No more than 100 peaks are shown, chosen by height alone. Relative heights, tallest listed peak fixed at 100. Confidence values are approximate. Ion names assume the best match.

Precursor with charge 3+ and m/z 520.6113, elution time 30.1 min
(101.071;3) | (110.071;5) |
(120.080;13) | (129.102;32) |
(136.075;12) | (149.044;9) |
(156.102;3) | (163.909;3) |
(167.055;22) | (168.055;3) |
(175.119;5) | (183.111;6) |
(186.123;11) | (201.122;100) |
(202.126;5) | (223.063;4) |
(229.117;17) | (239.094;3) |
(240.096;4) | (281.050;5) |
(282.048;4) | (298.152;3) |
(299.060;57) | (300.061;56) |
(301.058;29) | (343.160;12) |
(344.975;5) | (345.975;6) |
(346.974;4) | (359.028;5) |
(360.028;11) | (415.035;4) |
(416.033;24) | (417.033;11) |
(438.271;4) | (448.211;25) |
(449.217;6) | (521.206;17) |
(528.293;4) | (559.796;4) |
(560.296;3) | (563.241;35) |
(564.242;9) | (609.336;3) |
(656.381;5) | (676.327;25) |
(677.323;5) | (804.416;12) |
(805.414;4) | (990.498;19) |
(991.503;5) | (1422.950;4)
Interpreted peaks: 175.119 (y1 +R); 448.211 (y4 +GSE); 563.241 (y5 +D); 676.327 (y6 +I); 804.416 (y7 +K); 990.498 (y8 +W); 559.796 (y9 2+ +K); 609.336 (y10 2+ +V); 229.117 (b2 +DI); 343.160 (b3 +N); 201.122 (a2); 528.293 (int(NVKW)); 202.126 (a2 M+1); 449.217 (y4 M+1); 560.296 (y9 2+ M+1); 564.242 (y5 M+1); 805.414 (y7 M+1); 991.503 (y8 M+1)
Leading candidate: DINVKWKIDGSER (0.99)
PTMs: none | Monoisotopic mass: 1558.8104 Da | Precursor mass error: +1.1 ppm | Share of listed intensity explained: 43% | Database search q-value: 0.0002 | Order taken from the database: D1-I2, G10-E12

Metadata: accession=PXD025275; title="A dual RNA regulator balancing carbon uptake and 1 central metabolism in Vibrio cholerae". Taxonomy: Vibrio cholerae O1 biovar El Tor str. N16961. Sample details: material: cell lysate immunoprecipitate; genotype: wild type with SPA-tagged vcdP over-expression plasmid; treatment: anti-FLAG pull-down; medium: LB; time: mid-log phase. Protease: trypsin. Mass spectrometer Q Exactive Plus, fragmentation HCD.